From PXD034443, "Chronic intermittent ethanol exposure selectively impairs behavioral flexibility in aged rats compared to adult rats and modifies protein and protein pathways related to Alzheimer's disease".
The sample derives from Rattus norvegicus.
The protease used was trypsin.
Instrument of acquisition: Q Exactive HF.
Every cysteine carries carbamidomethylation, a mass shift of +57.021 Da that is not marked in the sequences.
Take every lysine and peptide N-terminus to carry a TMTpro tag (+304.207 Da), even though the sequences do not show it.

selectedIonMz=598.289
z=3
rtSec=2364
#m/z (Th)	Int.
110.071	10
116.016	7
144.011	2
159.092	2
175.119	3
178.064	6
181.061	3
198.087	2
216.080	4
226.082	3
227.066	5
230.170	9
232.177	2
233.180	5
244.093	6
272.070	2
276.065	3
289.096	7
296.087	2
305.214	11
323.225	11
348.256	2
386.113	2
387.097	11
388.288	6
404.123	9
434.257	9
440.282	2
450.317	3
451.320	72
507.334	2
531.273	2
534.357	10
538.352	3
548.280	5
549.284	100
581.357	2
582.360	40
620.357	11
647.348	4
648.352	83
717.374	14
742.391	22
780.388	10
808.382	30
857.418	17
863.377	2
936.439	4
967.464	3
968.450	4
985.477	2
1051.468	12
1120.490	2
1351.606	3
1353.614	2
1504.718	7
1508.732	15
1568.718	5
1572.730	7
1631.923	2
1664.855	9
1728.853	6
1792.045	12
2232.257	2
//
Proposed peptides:
1. EDVCQDCMK - 99%
Mods: only the fixed ones
Share of listed intensity explained: 68%
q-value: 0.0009
Protein match: Prosaposin (Psap, P10960)
Protein positions: 194-202
Species: Rattus norvegicus
Precursor neutral mass: 1791.845 Da
Termini: one end was not made by the enzyme
Order not shown by the fragments: none
Peak annotations: y1 at 451.320, y2 at 582.360, y3 at 742.391, y4 at 857.418, y5 at 985.477, b1 at 434.257, b2 at 549.284, b3 at 648.352, b4 at 808.382, b5 at 936.439, b6 at 1051.468, y5-H2O at 967.464, y5-NH3 at 968.450, b2-H2O at 531.273, a3 at 620.357, a4 at 780.388, int(QD) at 244.093, int(DC) at 276.065, int(CQ) at 289.096, int(CQD) at 404.123, intact tag at 305.214